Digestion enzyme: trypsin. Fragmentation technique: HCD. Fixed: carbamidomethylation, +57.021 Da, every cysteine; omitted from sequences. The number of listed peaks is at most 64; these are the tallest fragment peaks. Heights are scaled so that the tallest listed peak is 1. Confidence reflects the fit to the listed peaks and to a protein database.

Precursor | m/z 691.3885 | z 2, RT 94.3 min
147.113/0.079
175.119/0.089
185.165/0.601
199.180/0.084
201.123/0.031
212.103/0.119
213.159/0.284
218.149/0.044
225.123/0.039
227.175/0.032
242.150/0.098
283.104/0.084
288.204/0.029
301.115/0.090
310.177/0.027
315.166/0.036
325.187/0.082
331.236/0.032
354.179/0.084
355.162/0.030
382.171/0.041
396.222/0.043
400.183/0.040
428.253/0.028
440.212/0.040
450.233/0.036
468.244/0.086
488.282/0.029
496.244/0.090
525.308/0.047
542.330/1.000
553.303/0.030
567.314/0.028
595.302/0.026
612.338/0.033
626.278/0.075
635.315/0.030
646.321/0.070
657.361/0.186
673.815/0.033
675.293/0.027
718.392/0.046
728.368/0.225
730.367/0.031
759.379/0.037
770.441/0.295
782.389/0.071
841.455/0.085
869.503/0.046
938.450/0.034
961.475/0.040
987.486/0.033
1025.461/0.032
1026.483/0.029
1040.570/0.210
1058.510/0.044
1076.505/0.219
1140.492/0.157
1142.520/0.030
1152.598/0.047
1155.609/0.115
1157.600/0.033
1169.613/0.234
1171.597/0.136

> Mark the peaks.
147.113 -> y1 +K; 218.149 -> y2 +A; 331.236 -> y3 +L; 542.330 -> y5 +PN; 657.361 -> y6 +D; 770.441 -> y7 +L; 869.503 -> y8 +V; 1040.570 -> y10 +GN; 1169.613 -> y11 +E; 213.159 -> b2 +LV; 612.338 -> b6; 201.123 -> y2-NH3; 428.253 -> y4-NH3; 525.308 -> y5-NH3; 1152.598 -> y11-NH3; 496.244 -> b5-NH3; 595.302 -> b6-NH3; 185.165 -> a2; 212.103 -> PN internal; 283.104 -> EGN-H2O internal; 301.115 -> EGN internal; 325.187 -> PNL internal; 396.222 -> PNLA internal; 400.183 -> VEGN internal; 440.212 -> LDPN internal

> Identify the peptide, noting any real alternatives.
LVEGNVLDPNLAK
Match confidence: 99%
Further peaks fit a co-eluting peptide: LQDNEFM[Oxidation]EALR (2+, m/z 691.32): 175.119 -> y1; 242.150 -> b2; 288.204 -> y2; 488.282 -> y4; 635.315 -> y5; 782.389 -> y6; 1140.492 -> y9